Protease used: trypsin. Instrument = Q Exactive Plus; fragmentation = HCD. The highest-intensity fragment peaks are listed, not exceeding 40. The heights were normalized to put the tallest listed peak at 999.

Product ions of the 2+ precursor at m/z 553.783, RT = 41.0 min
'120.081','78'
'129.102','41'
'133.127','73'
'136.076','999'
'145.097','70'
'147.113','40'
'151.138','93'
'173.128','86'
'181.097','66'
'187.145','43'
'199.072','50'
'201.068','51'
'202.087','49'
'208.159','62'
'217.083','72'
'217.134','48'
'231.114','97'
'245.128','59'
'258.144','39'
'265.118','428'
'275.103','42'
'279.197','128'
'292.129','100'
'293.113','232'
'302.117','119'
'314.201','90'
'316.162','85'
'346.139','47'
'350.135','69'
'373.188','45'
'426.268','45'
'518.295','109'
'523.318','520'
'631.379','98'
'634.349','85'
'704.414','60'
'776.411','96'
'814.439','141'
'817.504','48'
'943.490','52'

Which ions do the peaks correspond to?
120.081: immonium F, 133.127: y1-H2O, 136.076: immonium Y, 151.138: y1, 208.159: y2, 217.134: PF-CO internal, 245.128: PF internal, 265.118: a2, 275.103: b2-H2O, 279.197: y3, 292.129: YQ internal, 293.113: b2, 373.188: QPF internal, 426.268: y4, 523.318: y5, 634.349: y6-NH3, 814.439: y7, 943.490: y8

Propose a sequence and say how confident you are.
YEYQPFAGK(+4.03) (fairly high, 90%)

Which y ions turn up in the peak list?
y1, y2, y3, y4, y5, y7 and y8.

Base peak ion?
m/z 136.076 is due to immonium Y, that is, the immonium ion of tyrosine.